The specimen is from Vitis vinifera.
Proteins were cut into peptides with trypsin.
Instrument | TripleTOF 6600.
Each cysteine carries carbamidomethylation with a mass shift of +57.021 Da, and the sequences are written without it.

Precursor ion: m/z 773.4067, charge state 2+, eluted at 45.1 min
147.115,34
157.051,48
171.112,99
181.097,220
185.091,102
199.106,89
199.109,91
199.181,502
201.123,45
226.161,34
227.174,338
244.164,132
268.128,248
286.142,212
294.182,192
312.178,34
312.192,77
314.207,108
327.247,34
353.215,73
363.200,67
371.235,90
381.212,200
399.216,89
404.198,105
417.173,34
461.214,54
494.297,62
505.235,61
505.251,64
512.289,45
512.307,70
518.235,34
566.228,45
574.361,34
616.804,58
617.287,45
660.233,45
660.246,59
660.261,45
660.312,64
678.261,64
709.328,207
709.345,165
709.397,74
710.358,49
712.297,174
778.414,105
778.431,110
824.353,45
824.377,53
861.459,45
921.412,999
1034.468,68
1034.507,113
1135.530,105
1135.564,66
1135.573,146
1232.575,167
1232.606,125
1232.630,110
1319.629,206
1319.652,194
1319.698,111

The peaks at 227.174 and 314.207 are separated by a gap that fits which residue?
The separation is 87.033, consistent with serine (S) at residue mass 87.032.

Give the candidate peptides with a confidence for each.
LISPTLPDGFTCPK (confident)

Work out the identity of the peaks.
* 921.412 = y8
* 199.181 = a2
* 227.174 = b2
* 268.128 = int. SPT-H2O
* 181.097 = int. PT-H2O
* 286.142 = int. SPT
* 709.328 = y6
* 1319.629 = y12
* 294.182 = int. PTL-H2O
* 244.164 = y2
* 1232.606 = y11
* 1034.507 = y9
* 314.207 = b3
* 1135.530 = y10
* 404.198 = y3
* 185.091 = int. SP
* 171.112 = int. PT-CO
* 199.106 = int. PT
* 312.192 = int. PTL
* 512.307 = b5
* 505.251 = y4
* 660.312 = y12++
* 678.261 = int. PDGFTC
* 494.297 = b5-H2O
* 616.804 = y11++
* 461.214 = y8++
* 201.123 = int. IS
* 824.353 = y7
* 147.115 = y1
* 417.173 = int. PDGF

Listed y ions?
y1, y2, y3, y4, y6, y7, y8, y9, y10, y11 and y12.